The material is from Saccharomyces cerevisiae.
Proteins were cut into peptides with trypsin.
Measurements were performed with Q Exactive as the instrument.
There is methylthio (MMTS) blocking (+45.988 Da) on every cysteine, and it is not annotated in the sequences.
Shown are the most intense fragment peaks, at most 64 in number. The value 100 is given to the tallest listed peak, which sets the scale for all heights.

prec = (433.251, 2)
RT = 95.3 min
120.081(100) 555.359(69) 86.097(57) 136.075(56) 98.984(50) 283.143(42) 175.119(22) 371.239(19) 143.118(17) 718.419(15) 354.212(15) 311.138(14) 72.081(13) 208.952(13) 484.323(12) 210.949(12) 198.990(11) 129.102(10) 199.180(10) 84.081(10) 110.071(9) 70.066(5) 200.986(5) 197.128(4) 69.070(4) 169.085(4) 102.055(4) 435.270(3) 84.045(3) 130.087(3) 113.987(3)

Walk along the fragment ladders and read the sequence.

Precursor: m/z 433.251; charge: 2+; neutral mass: 864.487 Da.

y series, read from the C-terminus, starting from water plus a proton (19.018):
y1 175.119: +156.101 = R
y3 371.239: +196.120 = possibly P + V (order not shown)
y4 484.323: +113.084 = L/I
y5 555.359: +71.036 = A
y6 718.419: +163.060 = Y
What is left from the last y ion to MH+: 147.08 = F

So far the sequence reads FYAL{196.120}R, with masses in place of the unread parts. Each L may be isoleucine.

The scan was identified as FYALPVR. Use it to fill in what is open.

The gap of 196.120 is PV, calculated 196.121.
Peptide mass: 864.486 Da (calculated).

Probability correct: 99%
Assignments: 175.119 (y1), 371.239 (y3), 484.323 (y4), 555.359 (y5), 718.419 (y6), 311.138 (b2), 354.212 (y3-NH3), 283.143 (a2), 197.128 (PV internal), 70.066 (imm P), 72.081 (imm V), 86.097 (imm L/I), 120.081 (imm F), 136.075 (imm Y)